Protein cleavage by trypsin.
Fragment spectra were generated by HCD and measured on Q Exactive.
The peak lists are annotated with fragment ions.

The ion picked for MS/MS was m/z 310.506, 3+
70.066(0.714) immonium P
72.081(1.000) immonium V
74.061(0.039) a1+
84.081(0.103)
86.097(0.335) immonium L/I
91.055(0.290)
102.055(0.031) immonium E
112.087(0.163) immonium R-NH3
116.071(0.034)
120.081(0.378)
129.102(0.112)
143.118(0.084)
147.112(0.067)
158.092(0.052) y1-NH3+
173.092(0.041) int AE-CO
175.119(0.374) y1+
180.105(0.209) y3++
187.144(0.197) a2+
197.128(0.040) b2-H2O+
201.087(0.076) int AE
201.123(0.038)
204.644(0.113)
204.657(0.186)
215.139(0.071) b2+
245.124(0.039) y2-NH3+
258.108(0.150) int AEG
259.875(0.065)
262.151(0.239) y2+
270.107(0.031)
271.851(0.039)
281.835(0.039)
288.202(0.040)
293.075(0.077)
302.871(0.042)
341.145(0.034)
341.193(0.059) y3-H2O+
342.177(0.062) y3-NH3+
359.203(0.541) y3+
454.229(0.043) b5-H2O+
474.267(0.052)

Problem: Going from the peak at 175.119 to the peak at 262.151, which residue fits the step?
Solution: Difference 87.032, in line with serine (S) (residue mass 87.032).

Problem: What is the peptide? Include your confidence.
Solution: TLAEGVPSR
Match probability: 98%
Alternative assignments: nothing close